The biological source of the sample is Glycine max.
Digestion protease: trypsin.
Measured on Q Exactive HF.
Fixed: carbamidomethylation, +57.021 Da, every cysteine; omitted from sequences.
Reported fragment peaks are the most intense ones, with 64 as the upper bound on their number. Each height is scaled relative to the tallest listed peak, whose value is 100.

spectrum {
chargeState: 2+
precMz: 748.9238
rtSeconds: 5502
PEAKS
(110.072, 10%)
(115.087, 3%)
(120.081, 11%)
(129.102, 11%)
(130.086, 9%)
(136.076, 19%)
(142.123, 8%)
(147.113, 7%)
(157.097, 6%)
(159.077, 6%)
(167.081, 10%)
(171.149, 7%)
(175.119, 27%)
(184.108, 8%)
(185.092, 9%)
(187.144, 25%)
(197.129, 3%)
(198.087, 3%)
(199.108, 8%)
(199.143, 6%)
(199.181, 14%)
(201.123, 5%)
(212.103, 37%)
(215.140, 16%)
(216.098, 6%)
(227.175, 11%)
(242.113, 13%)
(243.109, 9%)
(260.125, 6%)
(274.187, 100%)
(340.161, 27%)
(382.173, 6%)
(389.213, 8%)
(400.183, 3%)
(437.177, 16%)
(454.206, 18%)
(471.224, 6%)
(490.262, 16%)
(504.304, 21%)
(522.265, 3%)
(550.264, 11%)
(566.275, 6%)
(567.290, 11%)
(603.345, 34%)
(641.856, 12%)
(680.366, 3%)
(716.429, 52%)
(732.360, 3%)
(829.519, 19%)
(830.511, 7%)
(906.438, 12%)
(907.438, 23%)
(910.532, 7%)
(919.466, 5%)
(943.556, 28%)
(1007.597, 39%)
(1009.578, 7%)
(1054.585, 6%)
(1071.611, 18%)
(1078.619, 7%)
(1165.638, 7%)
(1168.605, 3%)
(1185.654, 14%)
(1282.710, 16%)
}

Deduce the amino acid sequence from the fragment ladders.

Precursor neutral mass is 1495.833 Da (m/z 748.9238, charge state 2+).

y-ion ladder, read starting at the C-terminus, from H2O plus a proton (19.018):
y1 175.119: +156.101 = R
y2 274.187: +99.068 = V
y3 389.213: +115.026 = D
y4 490.262: +101.049 = T
y5 603.345: +113.083 = L/I
y6 716.429: +113.084 = L/I
y7 829.519: +113.090 = L/I
y8 943.556: +114.037 = N
y9 1071.611: +128.055 = Q
y10 1185.654: +114.043 = N
y11 1282.710: +97.056 = P
Remainder from the last y ion to MH+: 214.13 = possibly L/I + T (order not shown)

Beginning at a proton (1.007), read the b ions from the N-terminus:
b2 215.140: +214.133 = possibly L/I + T (order not shown)
b? 1007.597: +792.457 = a stretch of undetermined residues

Together the steps give [214.133 Da]PNQNLLLTDVR, with each open stretch written as its mass. Leu and Ile weigh the same, so both are written L.

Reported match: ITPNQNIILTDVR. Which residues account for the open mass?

- IT: calculated 214.132, observed 214.133
Its calculated mass is 1495.836 Da, and the precursor gives 1495.833.

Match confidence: near certain
Labelled peaks: y2 274.187, y6 716.429, b9 1007.597, internal PN 212.103, y5 603.345, y8 943.556, y1 175.119, internal PNQ 340.161, a2 187.144, y7 829.519, y9 1071.611, internal PNQN 454.206, y11 1282.710, y4 490.262, b2 215.140, internal II-CO 199.181, y10 1185.654, y11^2 641.856, internal PNQNI 567.290, internal II 227.175, internal NQ 243.109, internal PN-CO 184.108, y3 389.213, internal TP 199.108, y9-NH3 1054.585, b2-H2O 197.129